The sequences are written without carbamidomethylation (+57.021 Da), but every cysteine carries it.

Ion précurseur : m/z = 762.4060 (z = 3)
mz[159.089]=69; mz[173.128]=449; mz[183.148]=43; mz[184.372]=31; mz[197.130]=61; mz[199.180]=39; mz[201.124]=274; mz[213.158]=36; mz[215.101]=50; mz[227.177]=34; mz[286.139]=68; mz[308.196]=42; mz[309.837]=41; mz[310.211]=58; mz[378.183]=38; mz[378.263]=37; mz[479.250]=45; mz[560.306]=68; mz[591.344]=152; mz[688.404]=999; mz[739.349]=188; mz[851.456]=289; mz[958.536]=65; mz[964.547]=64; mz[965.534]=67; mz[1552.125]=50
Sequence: SILSSATM(ox)WQSILYPPIFSK
Reliability: fairly confident
Modified residues: oxidation on M8
Cleavages seen: 5 of 19
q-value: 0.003
Protein: Partial AB-hydrolase lipase domain-containing protein (SMACR_09057, A0A8S9A2R9)
Observed mass: 2284.196 Da
Order not fixed by the main ion series: S1-I2, L3-I12, P16-K20
Marked peaks:
159.089	Imm-W
173.128	a2
199.180	IL-CO internal
201.124	b2
227.177	IL internal
308.196	PPI internal
591.344	y5
688.404	y6
851.456	y7
964.547	y8

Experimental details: The sample was obtained from Sordaria macrospora. The sample: strain: R19027 (wild type); genotype: wild type; genome: PRJNA391581; material: mycelium; time: 7 days; medium: BMM liquid medium; method: trypsin digestion, pH 8. The protease here was trypsin.